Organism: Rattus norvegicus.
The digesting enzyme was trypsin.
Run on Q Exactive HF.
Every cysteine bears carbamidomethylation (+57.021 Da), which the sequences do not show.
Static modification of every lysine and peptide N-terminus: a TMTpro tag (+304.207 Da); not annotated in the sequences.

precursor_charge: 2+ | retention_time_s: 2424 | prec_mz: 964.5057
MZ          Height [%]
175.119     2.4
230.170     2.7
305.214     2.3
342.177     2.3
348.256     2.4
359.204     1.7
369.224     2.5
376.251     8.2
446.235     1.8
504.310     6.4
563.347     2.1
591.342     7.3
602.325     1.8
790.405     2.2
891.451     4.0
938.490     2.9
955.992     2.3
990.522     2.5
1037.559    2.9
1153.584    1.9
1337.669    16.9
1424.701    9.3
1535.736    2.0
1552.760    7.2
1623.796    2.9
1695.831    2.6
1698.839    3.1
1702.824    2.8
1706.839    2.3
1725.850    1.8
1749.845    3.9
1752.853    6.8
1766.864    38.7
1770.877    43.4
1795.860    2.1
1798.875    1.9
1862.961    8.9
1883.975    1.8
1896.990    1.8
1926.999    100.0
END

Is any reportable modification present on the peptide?
No, none to report.

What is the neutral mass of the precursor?
Neutral mass: 1926.997 Da; formula: (m/z − 1.00728) × 2.

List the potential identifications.
AQSPSYVTSTGVSPSR
Reliability: almost certain

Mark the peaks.
y1 at 175.119 | y3 at 359.204 | y4 at 446.235 | y6 at 602.325 | y8 at 790.405 | y9 at 891.451 | y10 at 990.522 | y11 at 1153.584 | y13 at 1337.669 | y14 at 1424.701 | y15 at 1552.760 | b1 at 376.251 | b2 at 504.310 | b3 at 591.342 | b6 at 938.490 | b7 at 1037.559 | y3-NH3 at 342.177 | y15-NH3 at 1535.736 | a1 at 348.256 | a3 at 563.347 | parent-NH3^2+ at 955.992 | tag ion at 305.214

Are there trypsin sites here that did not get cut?
Zero missed sites.